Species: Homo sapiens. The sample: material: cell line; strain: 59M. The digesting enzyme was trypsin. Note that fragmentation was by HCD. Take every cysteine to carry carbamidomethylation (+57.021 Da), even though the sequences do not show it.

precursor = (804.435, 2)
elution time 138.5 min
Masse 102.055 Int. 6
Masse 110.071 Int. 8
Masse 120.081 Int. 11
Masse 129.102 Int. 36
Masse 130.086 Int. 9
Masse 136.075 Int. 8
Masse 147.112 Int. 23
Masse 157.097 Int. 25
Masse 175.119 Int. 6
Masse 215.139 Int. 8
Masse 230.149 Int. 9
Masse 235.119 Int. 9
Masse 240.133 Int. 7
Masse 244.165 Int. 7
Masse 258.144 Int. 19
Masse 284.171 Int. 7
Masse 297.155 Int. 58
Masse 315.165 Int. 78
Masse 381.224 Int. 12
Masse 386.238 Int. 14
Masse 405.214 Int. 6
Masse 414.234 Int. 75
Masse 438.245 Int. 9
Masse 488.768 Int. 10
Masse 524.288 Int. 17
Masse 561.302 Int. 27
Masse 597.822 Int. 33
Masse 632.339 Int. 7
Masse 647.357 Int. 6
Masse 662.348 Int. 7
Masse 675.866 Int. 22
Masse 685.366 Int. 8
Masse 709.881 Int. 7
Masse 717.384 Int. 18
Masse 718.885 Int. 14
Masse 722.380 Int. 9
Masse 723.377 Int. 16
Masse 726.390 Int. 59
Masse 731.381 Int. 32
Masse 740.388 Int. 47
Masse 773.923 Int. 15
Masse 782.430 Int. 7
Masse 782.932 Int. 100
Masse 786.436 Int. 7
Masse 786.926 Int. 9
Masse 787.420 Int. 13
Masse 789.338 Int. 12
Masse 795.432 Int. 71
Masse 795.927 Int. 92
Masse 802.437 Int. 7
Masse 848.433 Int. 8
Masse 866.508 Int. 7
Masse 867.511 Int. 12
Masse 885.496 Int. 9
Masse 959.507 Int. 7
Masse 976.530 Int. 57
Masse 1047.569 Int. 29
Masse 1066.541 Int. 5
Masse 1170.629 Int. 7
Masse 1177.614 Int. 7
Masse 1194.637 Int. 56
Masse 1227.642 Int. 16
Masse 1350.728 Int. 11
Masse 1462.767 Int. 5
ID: [Carbamyl]-LTGVFAPRPSTGPHK
Estimated confidence: very strong, 99%
Modifications: carbamylation on the N-terminus
Monoisotopic mass: 1606.8580 Da
Matched intensity: 76%
Bonds covered: 11 of 14
Observed mass: 1606.855 Da
Peaks accounted for:
mz,ion
147.11,y1+
284.17,y2+
381.22,y3+
438.25,y4+
723.38,y7+
976.53,y9+
488.77,y9++
1047.57,y10+
524.29,y10++
1194.64,y11+
597.82,y11++
647.36,y12++
1350.73,y13+
675.87,y13++
726.39,y14++
157.10,b1+
258.14,b2+
315.17,b3+
414.23,b4+
561.30,b5+
632.34,b6+
885.50,b8+
1170.63,b11+
1227.64,b12+
731.38,b14++
130.09,y1-NH3+
959.51,y9-NH3+
1177.61,y11-NH3+
717.38,y14-H2O++
240.13,b2-H2O+
297.16,b3-H2O+
722.38,b14-H2O++
129.10,a1+
230.15,a2+
386.24,a4+
795.43,prec-H2O++
795.93,prec-NH3++
235.12,int. PH
405.21,int. TGVF
110.07,immonium H
120.08,immonium F